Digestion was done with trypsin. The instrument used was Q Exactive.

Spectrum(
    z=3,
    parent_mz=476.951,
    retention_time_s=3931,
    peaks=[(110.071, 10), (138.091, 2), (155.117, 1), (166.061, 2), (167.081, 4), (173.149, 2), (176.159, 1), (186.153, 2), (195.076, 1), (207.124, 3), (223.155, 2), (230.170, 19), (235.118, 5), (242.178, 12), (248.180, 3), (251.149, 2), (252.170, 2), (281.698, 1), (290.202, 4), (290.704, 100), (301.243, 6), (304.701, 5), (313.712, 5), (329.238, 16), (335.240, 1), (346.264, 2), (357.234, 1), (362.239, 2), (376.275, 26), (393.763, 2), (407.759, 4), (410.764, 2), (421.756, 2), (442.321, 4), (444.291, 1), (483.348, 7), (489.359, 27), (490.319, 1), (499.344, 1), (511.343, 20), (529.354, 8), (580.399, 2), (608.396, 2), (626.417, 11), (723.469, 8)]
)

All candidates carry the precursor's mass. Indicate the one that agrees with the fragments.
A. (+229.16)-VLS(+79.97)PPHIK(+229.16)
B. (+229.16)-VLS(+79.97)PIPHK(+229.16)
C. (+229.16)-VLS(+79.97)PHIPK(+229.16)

Best fit: A
Count the b and y ions that match: 9 for A, 6 for B and 6 for C.

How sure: 99%
Labelled peaks: {"376.28": "y1", "489.36": "y2", "626.42": "y3", "313.71": "y3^2", "723.47": "y4", "362.24": "y4^2", "410.76": "y5^2", "329.24": "b1", "442.32": "b2", "511.34": "b3-98", "608.40": "b4-98", "421.76": "b6-98^2", "301.24": "a1", "444.29": "precursor-98^3", "207.12": "int(PH-28)", "223.16": "int(HI-28)", "235.12": "int(PH)", "251.15": "int(HI)", "110.07": "H immonium", "230.17": "intact tag"}